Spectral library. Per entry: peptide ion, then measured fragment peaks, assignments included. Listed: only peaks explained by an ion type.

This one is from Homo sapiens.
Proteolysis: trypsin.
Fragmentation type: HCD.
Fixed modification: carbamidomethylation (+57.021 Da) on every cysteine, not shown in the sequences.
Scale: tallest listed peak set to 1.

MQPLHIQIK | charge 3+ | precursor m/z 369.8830
[110.072, 0.922] immonium H, [129.102, 0.749] y1-H2O,
[130.086, 0.579] y1-NH3, [147.113, 0.622] y1,
[242.187, 0.093] y2-H2O, [243.080, 0.437] b2-NH3,
[260.107, 0.320] b2, [260.197, 0.527] y2,
[319.703, 0.794] y5++, [348.203, 0.362] internal PLH,
[355.236, 0.106] internal IQI, [364.234, 0.115] internal LHI,
[376.246, 0.132] y6++, [379.208, 0.300] internal HIQ,
[388.255, 0.405] y3, [424.772, 0.240] y7++,
[461.288, 0.122] internal PLHI, [480.292, 0.259] y8-NH3++,
[492.292, 0.402] internal LHIQ, [501.339, 0.850] y4,
[589.346, 0.368] internal PLHIQ, [638.398, 1.000] y5,
[751.481, 0.311] y6
Match confidence: 0.99

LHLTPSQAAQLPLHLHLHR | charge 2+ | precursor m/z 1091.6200
[175.119, 0.168] y1, [251.151, 1.000] b2,
[364.234, 0.728] b3, [425.260, 0.100] y3,
[447.276, 0.155] b4-H2O, [465.282, 0.439] b4,
[562.323, 0.404] y4, [675.407, 0.224] y5,
[859.483, 0.557] y15++, [910.019, 0.175] y16++,
[966.552, 0.417] y17++, [1022.599, 0.782] y8,
[1082.609, 0.411] precursor-H2O++, [1135.683, 0.194] y9,
[1263.751, 0.148] y10, [1334.758, 0.180] y11,
[1717.959, 0.753] y15
Match confidence: 0.99

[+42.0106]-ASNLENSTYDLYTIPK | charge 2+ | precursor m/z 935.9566
[129.102, 0.063] y1-H2O, [136.075, 0.036] immonium Y,
[147.112, 0.084] y1, [173.092, 0.089] a2,
[183.076, 0.266] b2-H2O, [200.139, 0.110] internal NL-CO,
[201.087, 0.109] b2, [202.081, 0.065] internal SN,
[226.154, 0.083] y2-H2O, [228.134, 0.094] internal NL,
[244.165, 1.000] y2, [297.119, 0.624] b3-H2O,
[315.129, 0.918] b3, [357.179, 0.056] internal NLE,
[357.248, 0.143] y3, [400.219, 0.124] a4,
[410.204, 0.059] b4-H2O, [428.213, 0.337] b4,
[458.296, 0.206] y4, [539.250, 0.037] b5-H2O,
[557.257, 0.179] b5, [621.359, 0.184] y5,
[671.297, 0.053] b6, [734.441, 0.134] y6,
[758.332, 0.056] b7, [849.470, 0.162] y7,
[1012.531, 0.298] y8, [1113.580, 0.328] y9,
[1137.472, 0.081] b10, [1200.613, 0.407] y10,
[1296.653, 0.069] y11-H2O, [1297.622, 0.096] y11-NH3,
[1314.653, 0.705] y11, [1425.697, 0.137] y12-H2O,
[1426.680, 0.112] y12-NH3, [1443.697, 0.648] y12,
[1556.782, 0.108] y13, [1609.737, 0.141] b14-H2O,
[1670.817, 0.034] y14
Match confidence: 0.99

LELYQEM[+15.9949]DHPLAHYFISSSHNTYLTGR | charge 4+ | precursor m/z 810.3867
[110.071, 0.116] immonium H, [136.075, 0.128] immonium Y,
[215.138, 0.552] a2, [243.133, 1.000] b2,
[292.128, 0.055] internal YQ, [356.216, 0.196] b3,
[481.246, 0.081] y8++, [609.328, 0.086] y5,
[668.328, 0.063] y12++, [688.684, 0.081] y18+++,
[710.378, 0.096] y6, [749.851, 0.073] y25++++,
[750.103, 0.100] y25++++ M+1, [821.726, 0.062] y21+++,
[823.401, 0.099] y14++, [824.425, 0.165] y7,
[864.726, 0.084] y22+++, [865.068, 0.230] y22+++ M+1,
[891.919, 0.050] y15++, [892.420, 0.081] y15++ M+1,
[907.416, 0.232] y23+++, [961.480, 0.078] y8,
[961.770, 0.460] y24+++, [999.467, 0.327] y25+++,
[999.801, 0.701] y25+++ M+1, [1032.513, 0.241] y18++,
[1042.478, 0.166] y26+++, [1048.513, 0.059] y9,
[1101.064, 0.057] y19++, [1135.555, 0.067] y10,
[1222.578, 0.182] y11, [1296.613, 0.048] y22++,
[1335.666, 0.054] y12, [1482.729, 0.069] y13
Match confidence: 0.99

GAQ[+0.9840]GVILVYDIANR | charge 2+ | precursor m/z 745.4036
[129.066, 0.095] b2, [175.119, 0.063] y1,
[185.164, 0.021] internal VI-CO, [186.087, 0.039] internal AN,
[187.071, 0.063] internal Q[+0.9840]G, [213.159, 0.024] internal VI,
[227.175, 0.028] internal IL, [258.107, 0.049] b3,
[270.180, 0.050] internal GVI, [272.134, 0.028] y2-NH3,
[286.138, 0.036] internal Q[+0.9840]GV, [289.161, 0.058] y2,
[315.128, 0.121] b4, [360.198, 0.080] y3,
[383.264, 0.020] internal GVIL, [386.202, 0.221] a5,
[396.186, 0.080] b5-H2O, [414.196, 0.206] b5,
[473.282, 0.282] y4, [482.260, 0.070] y8++,
[499.286, 0.101] a6, [509.271, 0.057] b6-H2O,
[527.281, 0.146] b6, [588.310, 0.166] y5,
[612.373, 0.032] a7, [622.356, 0.020] b7-H2O,
[640.369, 0.079] b7, [739.431, 0.042] b8,
[751.371, 0.636] y6, [850.439, 0.627] y7,
[946.504, 0.025] y8-NH3, [963.524, 0.928] y8,
[1076.607, 1.000] y9, [1175.674, 0.048] y10,
[1232.700, 0.125] y11
Match confidence: 0.99